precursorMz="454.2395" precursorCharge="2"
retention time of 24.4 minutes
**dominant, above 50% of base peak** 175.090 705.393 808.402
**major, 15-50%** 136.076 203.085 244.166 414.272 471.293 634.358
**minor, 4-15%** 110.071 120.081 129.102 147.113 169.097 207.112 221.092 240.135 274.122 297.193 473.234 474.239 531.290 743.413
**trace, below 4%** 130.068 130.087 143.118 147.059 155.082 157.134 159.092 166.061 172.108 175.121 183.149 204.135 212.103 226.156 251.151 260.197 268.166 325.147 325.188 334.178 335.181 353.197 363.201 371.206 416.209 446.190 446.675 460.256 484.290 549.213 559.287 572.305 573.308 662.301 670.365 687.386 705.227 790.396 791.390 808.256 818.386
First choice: VCAYGPGLK
Probability: 99%
Molecular formula: C41H66N10O11S | Mass error: +1.2 ppm | Bonds covered: 7 of 8 | Source protein: Filamin-C (Flnc, Q8VHX6) | Position in protein: 1066-1074 | Protein's organism: Mus musculus | Neutral mass: 906.464 Da | Residues the ladder does not order: P6-G7
What each peak is:
147.113 y1
260.197 y2
414.272 y4
471.293 y5
634.358 y6
705.393 y7
353.197 y7++
808.402 y8
203.085 b2
274.122 b3
129.102 y1-H2O
130.087 y1-NH3
175.090 a2
155.082 internal GP
212.103 internal GPG
221.092 internal YG
268.166 internal PGL
325.188 internal GPGL
136.076 imm Y

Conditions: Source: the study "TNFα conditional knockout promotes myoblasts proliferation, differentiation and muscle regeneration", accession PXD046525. This one is from Mus musculus. The proteins were cleaved with trypsin. The mass spectrometer used was Orbitrap Exploris 480, with HCD as the fragmentation method.